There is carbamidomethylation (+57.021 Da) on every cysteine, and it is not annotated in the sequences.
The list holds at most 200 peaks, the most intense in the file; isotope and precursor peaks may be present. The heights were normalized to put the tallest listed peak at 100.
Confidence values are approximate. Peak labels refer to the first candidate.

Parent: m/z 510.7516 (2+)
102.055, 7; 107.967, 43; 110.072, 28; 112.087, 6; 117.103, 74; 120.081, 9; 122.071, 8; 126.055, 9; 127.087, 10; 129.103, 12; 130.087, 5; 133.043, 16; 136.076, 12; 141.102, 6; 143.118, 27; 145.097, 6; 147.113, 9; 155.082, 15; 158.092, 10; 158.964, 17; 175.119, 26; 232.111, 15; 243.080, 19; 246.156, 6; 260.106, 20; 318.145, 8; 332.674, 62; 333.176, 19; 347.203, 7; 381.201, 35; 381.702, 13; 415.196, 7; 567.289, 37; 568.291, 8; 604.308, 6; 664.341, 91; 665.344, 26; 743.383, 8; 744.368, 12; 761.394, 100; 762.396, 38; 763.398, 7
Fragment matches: y1 +R 175.119, y2 +A 246.156, y3 +T 347.203, y5 +GY 567.289, y6 +P 664.341, y6++ 332.674, y7 +P 761.394, y7++ 381.201, b2 +VC 260.106, y1-NH3 158.092, y7-H2O 743.383, y7-NH3 744.368, a2 232.111, int PG-CO 127.087, int PG 155.082, int PGY 318.145, int PPGY 415.196, imm. R-NH3 112.087, imm. C(cam) 133.043, imm. Y 136.076, y6++ isotope 333.176, y7++ isotope 381.702, y5 isotope 568.291, y6 isotope 665.344, y7 isotope 762.396, y7 2nd isotope 763.398
Suggested sequence: VCPPGYTAR
Confidence in the match: very strong
Modifications: only the fixed ones
Chemical formula: C44H69N13O13S
Calculated mass: 1019.4859 Da
Mass error: +2.7 ppm
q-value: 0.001

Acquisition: organism=Rattus norvegicus. Scent marks, urine or clitoral gland extracts diluted in 25 mM ammonium bicarbonate, in-solution trypsin digestion; nanoLC C18 (50 cm) 3-40% acetonitrile gradient, Q Exactive or Q Exactive HF, DDA top-10 HCD, label-free quantification. Digestion protease: trypsin.